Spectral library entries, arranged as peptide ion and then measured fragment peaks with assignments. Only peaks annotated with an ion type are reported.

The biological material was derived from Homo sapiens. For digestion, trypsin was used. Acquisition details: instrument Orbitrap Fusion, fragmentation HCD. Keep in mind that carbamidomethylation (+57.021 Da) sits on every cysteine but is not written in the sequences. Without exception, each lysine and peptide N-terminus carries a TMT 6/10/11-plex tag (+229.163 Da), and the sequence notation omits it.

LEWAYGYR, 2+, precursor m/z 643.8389
[136.075:100] imm. Y
[158.092:21] y1-NH3
[159.091:14] imm. W
[175.118:62] y1
[193.096:20] internal-YG-CO
[221.092:9] internal-YG
[230.169:92] whole tag
[258.122:8] internal-WA
[292.130:4] internal-AYG
[298.116:4] internal-EW-H2O
[315.258:21] a1
[316.127:4] internal-EW
[321.155:16] y2-NH3
[338.179:4] y2
[343.253:25] b1
[378.175:17] y3-NH3
[395.203:5] y3
[444.300:10] a2
[472.296:45] b2
[541.239:14] y4-NH3
[558.265:8] y4
[612.273:4] y5-NH3
[629.309:8] y5
[630.377:8] a3
[634.832:4] parent-H2O^2
[658.374:40] b3
[729.410:50] b4
[798.351:5] y6-NH3
[815.382:33] y6
[864.473:7] a5
[892.471:16] b5
[944.426:23] y7
[949.488:22] b6
Probability: 99%

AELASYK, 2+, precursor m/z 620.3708
[136.075:70] imm. Y
[230.170:100] whole tag
[273.211:9] a1
[301.206:12] b1
[376.275:50] y1
[402.250:7] a2
[430.249:25] b2
[515.332:5] a3
[539.344:8] y2
[543.334:16] b3
[614.368:15] b4
[626.372:11] y3
[697.411:12] y4
[701.405:12] b5
[810.494:8] y5
[836.471:4] a6
[864.460:4] b6
[939.530:8] y6
Probability: 99%

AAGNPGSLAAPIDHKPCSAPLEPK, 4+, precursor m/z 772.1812
[183.149:12] internal-PI-CO
[211.143:6] internal-PI
[224.102:17] internal-PGS-H2O
[230.170:54] whole tag
[242.113:9] internal-PGS
[301.207:4] b1
[326.170:7] internal-PID
[340.185:5] internal-PLE
[372.242:5] b2
[376.274:11] y1
[416.158:5] internal-PCSA
[429.264:8] b3
[473.327:100] y2
[495.323:10] internal-HK
[515.311:8] a4
[543.307:89] b4
[584.360:6] y3-H2O
[602.369:13] y3
[610.346:7] internal-DHK
[683.054:5] y14^3
[697.382:14] b6
[715.461:5] y4
[756.423:6] a7
[766.402:49] b7-H2O
[784.413:53] b7
[792.959:14] y10^2
[812.507:35] y5
[820.485:22] internal-PIDHK
[861.490:19] y11^2
[883.545:5] y6
[897.498:14] b8
[919.009:6] y12^2
[968.535:20] b9
[970.564:6] y7
[1024.075:28] y14^2
[1039.569:17] b10
[1059.593:7] y15^2
[1095.110:6] y16^2
[1227.658:35] y9
Probability: 99%